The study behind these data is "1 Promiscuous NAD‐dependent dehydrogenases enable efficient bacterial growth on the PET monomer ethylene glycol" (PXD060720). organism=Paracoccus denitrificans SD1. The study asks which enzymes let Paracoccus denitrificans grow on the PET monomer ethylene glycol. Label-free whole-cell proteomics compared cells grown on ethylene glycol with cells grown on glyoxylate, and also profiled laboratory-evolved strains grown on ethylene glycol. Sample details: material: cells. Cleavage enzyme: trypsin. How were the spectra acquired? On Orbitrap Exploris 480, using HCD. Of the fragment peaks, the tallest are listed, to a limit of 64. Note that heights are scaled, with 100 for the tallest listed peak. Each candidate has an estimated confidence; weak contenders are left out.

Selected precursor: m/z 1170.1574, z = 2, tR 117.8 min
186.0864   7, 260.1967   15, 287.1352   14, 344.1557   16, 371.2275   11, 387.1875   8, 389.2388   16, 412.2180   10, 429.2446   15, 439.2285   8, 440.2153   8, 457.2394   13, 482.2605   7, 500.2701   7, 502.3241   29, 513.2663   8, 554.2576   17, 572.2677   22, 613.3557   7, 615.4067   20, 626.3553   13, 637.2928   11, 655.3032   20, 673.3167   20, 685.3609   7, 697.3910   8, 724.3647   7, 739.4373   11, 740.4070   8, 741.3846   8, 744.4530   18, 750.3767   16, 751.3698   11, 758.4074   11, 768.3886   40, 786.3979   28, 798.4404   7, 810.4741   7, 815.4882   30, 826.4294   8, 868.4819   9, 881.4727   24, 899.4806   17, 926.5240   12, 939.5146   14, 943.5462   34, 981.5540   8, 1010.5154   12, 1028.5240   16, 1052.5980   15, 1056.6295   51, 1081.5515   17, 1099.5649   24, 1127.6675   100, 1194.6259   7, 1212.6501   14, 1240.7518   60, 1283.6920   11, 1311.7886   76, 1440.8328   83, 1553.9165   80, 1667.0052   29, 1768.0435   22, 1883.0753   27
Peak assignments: 260.20 y2, 389.24 y3, 502.32 y4, 615.41 y5, 744.45 y6, 815.49 y7, 943.55 y8, 1056.63 y9, 1127.67 y10, 1240.75 y11, 1311.79 y12, 1440.83 y13, 1553.92 y14, 1667.01 y15, 1768.04 y16, 1883.08 y17, 287.14 b3, 344.16 b4, 457.24 b5, 572.27 b6, 673.32 b7, 786.40 b8, 899.48 b9, 1028.52 b10, 1099.56 b11, 1212.65 b12, 1283.69 b13, 371.23 y3-H2O, 926.52 y8-NH3, 439.23 b5-H2O, 440.22 b5-NH3, 554.26 b6-H2O, 655.30 b7-H2O, 768.39 b8-H2O, 881.47 b9-H2O, 1010.52 b10-H2O, 1081.55 b11-H2O, 1194.63 b12-H2O, 429.24 a5, 758.41 a8, 186.09 int. GQ, 387.19 int. GLDT
First choice: TGQGLDTLLEAIALQAEILELK (secure, 99%)
Mass error: +0.3 ppm | Intensity explained: 84% | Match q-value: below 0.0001 | Organism: Paracoccus denitrificans | Order not fixed by the main ion series: T1-Q3, L21-K22